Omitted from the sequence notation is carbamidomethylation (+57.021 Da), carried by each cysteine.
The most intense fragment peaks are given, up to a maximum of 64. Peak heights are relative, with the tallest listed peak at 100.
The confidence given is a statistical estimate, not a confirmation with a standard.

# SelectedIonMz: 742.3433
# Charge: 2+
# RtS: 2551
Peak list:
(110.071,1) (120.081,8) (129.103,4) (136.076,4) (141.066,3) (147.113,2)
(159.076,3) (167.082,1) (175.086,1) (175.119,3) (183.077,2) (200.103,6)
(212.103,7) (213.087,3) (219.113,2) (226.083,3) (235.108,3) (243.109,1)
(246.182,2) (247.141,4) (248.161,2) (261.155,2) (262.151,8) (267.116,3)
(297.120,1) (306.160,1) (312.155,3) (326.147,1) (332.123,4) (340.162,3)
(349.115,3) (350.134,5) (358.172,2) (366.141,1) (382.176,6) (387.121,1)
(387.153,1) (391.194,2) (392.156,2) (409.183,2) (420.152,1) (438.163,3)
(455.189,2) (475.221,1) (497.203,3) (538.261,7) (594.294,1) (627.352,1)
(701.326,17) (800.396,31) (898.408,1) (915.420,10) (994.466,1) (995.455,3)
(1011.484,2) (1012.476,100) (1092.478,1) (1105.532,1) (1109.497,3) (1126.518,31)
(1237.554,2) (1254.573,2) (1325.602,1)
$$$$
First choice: GTAQNPDVYFQ(+0.98)SR
Conf.: confident, 99%
Other contenders: none
Modified residues: deamidation on Q11 | Error: -1.3 ppm | Precursor neutral mass: 1482.672 Da | Residues the ladder does not order: G1-T2
Interpreted peaks: 1012.476 y8 | 1126.518 y9 | 800.396 y6 | 701.326 y5 | 915.420 y7 | 262.151 y2 | 120.081 F immonium | 538.261 y4 | 212.103 b3-H2O | 200.103 int(AQ) | 136.076 Y immonium | 175.119 y1 | 340.162 b4-H2O | 312.155 int(PDV) | 159.076 b2 | 1109.497 y9-NH3 | 141.066 b2-H2O | 213.087 int(PD) | 995.455 y8-NH3 | 391.194 y3 | 358.172 b4 | 455.189 b5-NH3 | 1254.573 y10 | 1237.554 y10-NH3 | 994.466 y8-H2O | 475.221 int(PDVY) | 243.109 int(QN) | 1325.602 y11

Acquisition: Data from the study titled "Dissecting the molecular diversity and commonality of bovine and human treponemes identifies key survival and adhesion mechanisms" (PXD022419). The sample: organism: Treponema phagedenis; material: cell pellet. Digestion: trypsin. Spectrometer: Q Exactive.